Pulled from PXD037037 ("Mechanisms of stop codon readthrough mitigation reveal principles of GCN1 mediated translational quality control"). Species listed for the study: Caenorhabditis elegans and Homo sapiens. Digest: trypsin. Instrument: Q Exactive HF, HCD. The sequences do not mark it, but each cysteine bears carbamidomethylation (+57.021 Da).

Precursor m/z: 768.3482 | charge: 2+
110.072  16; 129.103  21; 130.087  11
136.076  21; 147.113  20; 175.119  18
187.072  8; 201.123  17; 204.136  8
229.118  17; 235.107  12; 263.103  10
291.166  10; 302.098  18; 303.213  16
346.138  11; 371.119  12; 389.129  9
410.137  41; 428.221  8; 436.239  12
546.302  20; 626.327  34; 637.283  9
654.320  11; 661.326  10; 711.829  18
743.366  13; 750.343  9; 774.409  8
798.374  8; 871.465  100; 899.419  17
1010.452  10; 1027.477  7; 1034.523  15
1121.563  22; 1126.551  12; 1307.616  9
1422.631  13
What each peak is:
ion	m/z
imm(H)	110.072
y1-H2O	129.103
y1-NH3	130.087
y1	147.113
y2	204.136
a2	235.107
b2	263.103
y3	291.166
b3-CH4SO	346.138
b3	410.137
y4	428.221
y6	626.327
y8	798.374
y9	899.419
y10-NH3	1010.452
y10	1027.477
y11	1126.551
Ranked matches: {"DFM[Oxidation]VQTGDPTHSGK": "high, 99%"}
Modified residues: oxidation on M3
Theoretical neutral mass: 1534.6722 Da
Precursor mass error: +6.3 ppm
Explained intensity: 39%
Bonds covered: 10 of 13
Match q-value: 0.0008
Protein's organism: Caenorhabditis elegans
Neutral mass: 1534.682 Da
Order taken from the database: D1-F2, G7-D8, P9-T10